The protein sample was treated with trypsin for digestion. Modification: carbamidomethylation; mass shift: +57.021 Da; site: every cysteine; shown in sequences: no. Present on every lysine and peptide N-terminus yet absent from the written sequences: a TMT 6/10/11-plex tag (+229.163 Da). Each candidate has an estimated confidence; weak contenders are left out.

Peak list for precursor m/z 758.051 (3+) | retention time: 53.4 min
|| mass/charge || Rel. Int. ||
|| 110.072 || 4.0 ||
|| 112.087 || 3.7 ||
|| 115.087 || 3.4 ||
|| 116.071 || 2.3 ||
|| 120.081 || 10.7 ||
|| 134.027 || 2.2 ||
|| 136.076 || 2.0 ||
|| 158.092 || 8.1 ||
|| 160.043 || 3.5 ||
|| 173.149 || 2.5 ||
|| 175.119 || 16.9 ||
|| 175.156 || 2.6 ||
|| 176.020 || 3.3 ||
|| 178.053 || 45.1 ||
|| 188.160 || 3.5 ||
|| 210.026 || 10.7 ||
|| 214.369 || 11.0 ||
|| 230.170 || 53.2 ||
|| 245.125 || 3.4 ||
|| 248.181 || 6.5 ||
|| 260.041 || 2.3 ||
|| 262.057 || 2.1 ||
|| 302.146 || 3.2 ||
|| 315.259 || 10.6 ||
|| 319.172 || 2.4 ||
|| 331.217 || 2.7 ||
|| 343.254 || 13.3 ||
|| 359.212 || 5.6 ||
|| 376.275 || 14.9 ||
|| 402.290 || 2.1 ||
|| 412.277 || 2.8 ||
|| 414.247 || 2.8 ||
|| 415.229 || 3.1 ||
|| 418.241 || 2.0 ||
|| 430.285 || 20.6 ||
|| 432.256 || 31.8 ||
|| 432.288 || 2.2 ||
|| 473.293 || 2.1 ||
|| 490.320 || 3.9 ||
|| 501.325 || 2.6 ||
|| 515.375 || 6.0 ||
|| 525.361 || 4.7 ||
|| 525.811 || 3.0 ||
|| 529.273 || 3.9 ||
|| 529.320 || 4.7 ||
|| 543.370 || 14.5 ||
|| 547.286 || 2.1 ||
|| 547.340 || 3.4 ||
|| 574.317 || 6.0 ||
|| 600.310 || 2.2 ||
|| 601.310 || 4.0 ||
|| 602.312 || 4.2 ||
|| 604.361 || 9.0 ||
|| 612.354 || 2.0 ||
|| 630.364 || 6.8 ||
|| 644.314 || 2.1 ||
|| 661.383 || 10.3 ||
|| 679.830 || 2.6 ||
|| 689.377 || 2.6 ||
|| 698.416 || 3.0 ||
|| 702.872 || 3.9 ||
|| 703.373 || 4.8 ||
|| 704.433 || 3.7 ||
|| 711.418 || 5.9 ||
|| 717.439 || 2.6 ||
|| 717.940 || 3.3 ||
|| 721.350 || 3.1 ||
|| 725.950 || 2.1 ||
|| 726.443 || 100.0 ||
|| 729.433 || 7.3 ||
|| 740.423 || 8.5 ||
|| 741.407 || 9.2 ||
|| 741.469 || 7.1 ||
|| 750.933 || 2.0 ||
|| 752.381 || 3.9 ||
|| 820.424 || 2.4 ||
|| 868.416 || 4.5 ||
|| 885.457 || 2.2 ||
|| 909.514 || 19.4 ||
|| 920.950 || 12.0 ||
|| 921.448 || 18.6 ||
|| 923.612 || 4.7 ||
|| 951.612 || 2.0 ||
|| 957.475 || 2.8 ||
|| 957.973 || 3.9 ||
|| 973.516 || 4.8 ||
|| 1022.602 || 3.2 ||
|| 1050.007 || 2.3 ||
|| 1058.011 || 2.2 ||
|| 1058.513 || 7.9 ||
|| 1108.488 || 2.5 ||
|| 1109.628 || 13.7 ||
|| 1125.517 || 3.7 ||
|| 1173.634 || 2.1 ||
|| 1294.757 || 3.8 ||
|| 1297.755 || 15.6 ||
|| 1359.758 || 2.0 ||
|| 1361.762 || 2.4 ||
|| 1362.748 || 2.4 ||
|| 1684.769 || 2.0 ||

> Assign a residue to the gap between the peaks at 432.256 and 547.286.
The match is aspartate (D): gap 115.030, residue mass 115.027.

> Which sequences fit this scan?
1. EGLTVFRDQEFSSDLGSR	99%

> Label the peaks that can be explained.
cleaved tag 230.17; y4 432.26; b14++ iso1 921.45; y1 175.12; b14++ 920.95; Imm-F 120.08; y1-NH3 158.09; b5 729.43; b4 630.36; b8++ 574.32; b5-H2O 711.42; b1 359.21; b10++ iso1 703.37; b3 529.32; y8 868.42; prec-NH3+++ 752.38; b10++ 702.87; y5-H2O 529.27; y17++ iso1 957.97; Imm-R-NH3 112.09; y10 1125.52; y2-NH3 245.13; y3-NH3 302.15; y4-NH3 415.23; y7 721.35; y17++ 957.48; y4-H2O 414.25; a1 331.22; a3 501.33; y10-NH3 1108.49; y3 319.17; y5 547.29; b4-H2O 612.35

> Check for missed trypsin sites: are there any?
The enzyme failed to cut after R7, giving a count of 1.

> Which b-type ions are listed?
b1, b3, b4, b5, b8, b10 and b14.

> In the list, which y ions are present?
y1, y3, y4, y5, y7, y8, y10 and y17.

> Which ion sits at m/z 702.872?
The peak at m/z 702.872 is the ion b10++, which here means the first 10 residues (EGLTVFRDQE), charge 2+.